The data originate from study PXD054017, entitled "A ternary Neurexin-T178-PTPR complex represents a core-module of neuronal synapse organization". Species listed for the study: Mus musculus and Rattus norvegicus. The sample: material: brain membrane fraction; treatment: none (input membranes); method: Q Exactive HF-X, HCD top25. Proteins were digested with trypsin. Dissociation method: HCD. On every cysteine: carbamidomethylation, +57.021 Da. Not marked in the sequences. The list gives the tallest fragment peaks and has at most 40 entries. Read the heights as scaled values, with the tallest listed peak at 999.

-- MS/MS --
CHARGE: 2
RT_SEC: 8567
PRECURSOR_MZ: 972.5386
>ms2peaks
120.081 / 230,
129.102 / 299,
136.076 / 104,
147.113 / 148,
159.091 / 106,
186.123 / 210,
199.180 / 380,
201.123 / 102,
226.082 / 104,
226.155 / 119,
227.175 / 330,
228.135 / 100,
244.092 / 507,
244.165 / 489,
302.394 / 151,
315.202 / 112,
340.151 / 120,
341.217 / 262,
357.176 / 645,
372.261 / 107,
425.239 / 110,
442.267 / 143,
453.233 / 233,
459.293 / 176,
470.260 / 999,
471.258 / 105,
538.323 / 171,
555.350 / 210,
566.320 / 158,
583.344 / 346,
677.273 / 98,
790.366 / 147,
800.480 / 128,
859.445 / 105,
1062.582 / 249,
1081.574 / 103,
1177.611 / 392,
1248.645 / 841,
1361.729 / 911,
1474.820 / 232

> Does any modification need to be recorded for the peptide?
Negative.

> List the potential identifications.
LLNEIIADFDDLLSKPK [99%]

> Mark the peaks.
b4 (470.260) | y12 (1361.729) | y11 (1248.645) | internal LNE (357.176) | internal NE (244.092) | y2 (244.165) | y10 (1177.611) | a2 (199.180) | b5 (583.344) | b2 (227.175) | y1-H2O (129.102) | b3 (341.217) | y9 (1062.582) | b4-NH3 (453.233) | y13 (1474.820) | imm(F) (120.081) | y5-NH3 (555.350) | y4 (459.293) | b5-NH3 (566.320) | y1 (147.113) | y4-NH3 (442.267) | y7 (800.480) | y2-H2O (226.155) | y3 (372.261) | y15++ (859.445) | b4 M+1 (471.258) | internal NE-H2O (226.082) | internal LS (201.123) | internal LN (228.135)

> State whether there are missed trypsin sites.
None present.

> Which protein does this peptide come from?
Adenylate cyclase type 2 (Adcy2, Q80TL1, Mus musculus), residues 914 to 930; it is shared, with other genes numbering 1.

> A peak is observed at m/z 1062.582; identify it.
Assignment for m/z 1062.582: y9, i.e. the last 9 residues (FDDLLSKPK), charge 1+.